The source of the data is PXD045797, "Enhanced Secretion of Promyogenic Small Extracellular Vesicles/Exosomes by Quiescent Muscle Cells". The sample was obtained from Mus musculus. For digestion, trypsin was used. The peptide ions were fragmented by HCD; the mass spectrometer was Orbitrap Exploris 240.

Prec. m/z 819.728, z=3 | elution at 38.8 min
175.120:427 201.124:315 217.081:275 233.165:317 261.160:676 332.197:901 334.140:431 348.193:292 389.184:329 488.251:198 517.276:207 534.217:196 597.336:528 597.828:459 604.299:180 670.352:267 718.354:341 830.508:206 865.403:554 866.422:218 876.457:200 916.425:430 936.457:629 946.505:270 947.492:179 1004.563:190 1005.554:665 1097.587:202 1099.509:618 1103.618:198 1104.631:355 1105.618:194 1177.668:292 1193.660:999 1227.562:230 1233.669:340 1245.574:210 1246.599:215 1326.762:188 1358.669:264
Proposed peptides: {"DTDRQ[Deamidated]WLIDTLYAFNSGAVDR": "90%"}
Calculated mass: 2456.1608 Da
Share of listed intensity explained: 33%
Cleavages seen: 10 of 20
Protein match: 26S proteasome non-ATPase regulatory subunit 13 (Psmd13, Q9WVJ2)
Protein positions: 227-247
Measured neutral mass: 2456.162 Da
Peak labels:
- 175.12: y1
- 217.08: b2
- 348.19: int(LYA)
- 517.28: y5
- 604.30: y6
- 718.35: y7
- 865.40: y8
- 916.43: b7
- 936.46: y9
- 1099.51: y10
- 1227.56: b10-H2O
- 1245.57: b10
- 1358.67: b11